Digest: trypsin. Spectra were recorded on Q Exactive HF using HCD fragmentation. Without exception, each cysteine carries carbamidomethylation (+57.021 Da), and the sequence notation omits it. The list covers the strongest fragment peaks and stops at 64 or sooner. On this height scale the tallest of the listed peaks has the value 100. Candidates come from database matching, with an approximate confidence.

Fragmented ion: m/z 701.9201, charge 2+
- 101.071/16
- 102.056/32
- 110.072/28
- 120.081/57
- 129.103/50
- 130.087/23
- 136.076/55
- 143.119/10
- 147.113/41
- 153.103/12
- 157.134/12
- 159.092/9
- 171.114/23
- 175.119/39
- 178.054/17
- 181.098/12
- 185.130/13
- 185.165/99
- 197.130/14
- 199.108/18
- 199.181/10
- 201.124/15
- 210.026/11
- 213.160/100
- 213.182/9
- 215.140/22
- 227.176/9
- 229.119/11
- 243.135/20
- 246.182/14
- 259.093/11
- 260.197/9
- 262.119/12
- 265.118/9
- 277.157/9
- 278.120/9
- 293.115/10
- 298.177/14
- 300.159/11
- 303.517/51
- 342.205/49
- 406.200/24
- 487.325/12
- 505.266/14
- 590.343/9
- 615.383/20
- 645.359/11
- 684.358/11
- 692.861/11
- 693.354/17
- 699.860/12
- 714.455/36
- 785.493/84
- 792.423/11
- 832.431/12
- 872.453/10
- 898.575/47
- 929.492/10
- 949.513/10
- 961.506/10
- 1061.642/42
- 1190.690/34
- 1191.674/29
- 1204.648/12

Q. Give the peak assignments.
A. imm Q 101.071, imm E 102.056, y1-H2O 129.103, y1-NH3 130.087, imm Y 136.076, internal AV-CO 143.119, y1 147.113, internal LA-CO 157.134, internal AV 171.114, internal LA 185.130, a2 185.165, b2 213.160, internal LE-CO 215.140, internal LE 243.135, y2 246.182, internal EY-CO 265.118, internal YL 277.157, internal EY 293.115, b3 342.205, internal LEY 406.200, y4 487.325, b4 505.266, y5 615.383, y6 714.455, y7 785.493, y8 898.575, y9 1061.642, y10 1190.690

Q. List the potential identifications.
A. VLEYLAVQQLVK
Assignment confidence: almost certain
Competing matches: none close

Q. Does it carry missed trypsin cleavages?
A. No missed cleavages.

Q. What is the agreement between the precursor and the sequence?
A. The error is +1.8 ppm relative to the theoretical m/z of 701.9189.

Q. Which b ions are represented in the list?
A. b2, b3 and b4.